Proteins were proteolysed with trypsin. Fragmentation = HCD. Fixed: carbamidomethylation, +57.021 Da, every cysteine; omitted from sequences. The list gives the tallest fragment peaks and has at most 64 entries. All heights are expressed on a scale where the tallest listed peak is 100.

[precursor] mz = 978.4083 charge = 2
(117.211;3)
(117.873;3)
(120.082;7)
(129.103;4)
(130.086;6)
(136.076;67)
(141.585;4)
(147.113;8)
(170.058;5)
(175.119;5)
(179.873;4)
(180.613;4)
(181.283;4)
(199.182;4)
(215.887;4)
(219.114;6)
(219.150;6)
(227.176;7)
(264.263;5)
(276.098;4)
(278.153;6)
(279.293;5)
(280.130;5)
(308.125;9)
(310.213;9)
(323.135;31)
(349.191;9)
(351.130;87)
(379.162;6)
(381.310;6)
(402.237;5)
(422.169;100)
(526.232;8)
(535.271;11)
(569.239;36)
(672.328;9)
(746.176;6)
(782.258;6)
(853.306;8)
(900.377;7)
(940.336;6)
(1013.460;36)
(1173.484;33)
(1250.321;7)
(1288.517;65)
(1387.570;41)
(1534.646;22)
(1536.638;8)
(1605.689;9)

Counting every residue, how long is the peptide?
It has 16 residues.

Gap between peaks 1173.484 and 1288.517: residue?
Difference 115.033, in line with aspartate (D) (residue mass 115.027).

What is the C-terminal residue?
Lysine (K).

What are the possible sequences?
(carb)-SGYAFVDCPDEHWAMK
Match confidence: 0.99

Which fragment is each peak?
mz,ion
120.082,F immonium
129.103,y(1)-H2O
130.086,y(1)-NH3
136.076,Y immonium
147.113,y(1)
170.058,b(2)-H2O
219.114,int. AF
278.153,y(2)
323.135,a(3)
349.191,y(3)
351.130,b(3)
422.169,b(4)
535.271,y(4)
569.239,b(5)
672.328,y(5)
1013.460,y(8)
1173.484,y(9)
1288.517,y(10)
1387.570,y(11)
1534.646,y(12)
1605.689,y(13)

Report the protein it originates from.
Insulin-like growth factor 2 mRNA-binding protein 1 (IGF2BP1, Q9NZI8), residues 37 to 52.

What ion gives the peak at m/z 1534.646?
The m/z 1534.646 peak is y(12), meaning the last 12 residues (FVDCPDEHWAMK), charge 1+.

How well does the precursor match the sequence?
Error in ppm: +2.2 (calculated m/z 978.4062).

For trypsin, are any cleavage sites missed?
There are none.